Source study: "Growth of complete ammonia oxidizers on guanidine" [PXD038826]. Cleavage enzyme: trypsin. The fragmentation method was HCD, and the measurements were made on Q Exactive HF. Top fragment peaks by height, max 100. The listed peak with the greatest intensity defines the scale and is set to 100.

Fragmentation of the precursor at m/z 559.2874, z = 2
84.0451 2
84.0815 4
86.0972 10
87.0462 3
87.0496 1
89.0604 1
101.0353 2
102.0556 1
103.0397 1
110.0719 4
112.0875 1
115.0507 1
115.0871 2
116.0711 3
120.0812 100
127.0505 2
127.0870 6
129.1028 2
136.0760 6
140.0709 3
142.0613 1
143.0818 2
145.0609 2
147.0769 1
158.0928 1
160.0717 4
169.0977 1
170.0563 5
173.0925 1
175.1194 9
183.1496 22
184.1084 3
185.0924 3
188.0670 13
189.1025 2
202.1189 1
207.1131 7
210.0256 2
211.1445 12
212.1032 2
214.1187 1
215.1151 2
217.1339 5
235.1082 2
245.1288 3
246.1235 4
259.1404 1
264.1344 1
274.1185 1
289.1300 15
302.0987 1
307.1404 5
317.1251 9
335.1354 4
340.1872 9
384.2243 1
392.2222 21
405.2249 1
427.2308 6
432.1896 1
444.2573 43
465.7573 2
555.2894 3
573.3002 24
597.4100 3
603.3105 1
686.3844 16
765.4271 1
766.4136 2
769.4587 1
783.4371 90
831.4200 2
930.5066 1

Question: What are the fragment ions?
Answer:
175.1194 y_1 +R
444.2573 y_4 +PAT
573.3002 y_5 +E
686.3844 y_6 +I
783.4371 y_7 +P
392.2222 y_7(2+)
930.5066 y_8 +F
465.7573 y_8(2+)
101.0353 b_1 +[Carbamyl]-G
188.0670 b_2 +S
335.1354 b_3 +F
432.1896 b_4 +P
158.0928 y_1-NH3
259.1404 y_2-NH3
427.2308 y_4-NH3
555.2894 y_5-H2O
765.4271 y_7-H2O
766.4136 y_7-NH3
170.0563 b_2-H2O
317.1251 b_3-H2O
160.0717 a_2
307.1404 a_3
169.0977 internal PA
173.0925 internal AT
183.1496 internal PI-CO
207.1131 internal SF-CO
211.1445 internal PI
217.1339 internal FP-CO
235.1082 internal SF
245.1288 internal FP
340.1872 internal PIE
84.0451 immonium E-H2O
86.0972 immonium L/I
102.0556 immonium E
112.0875 immonium R-NH3
120.0812 immonium F

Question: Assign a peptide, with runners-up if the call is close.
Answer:
  [Carbamyl]-GSFPIEPATR (85%)

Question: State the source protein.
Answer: Aminotransferase (dapL, A0A0S4KSR8), residues 2 to 11.

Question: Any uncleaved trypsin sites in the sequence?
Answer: No site was missed.

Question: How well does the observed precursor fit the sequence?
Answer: theoretical_mz=559.2855; error=+3.5 ppm.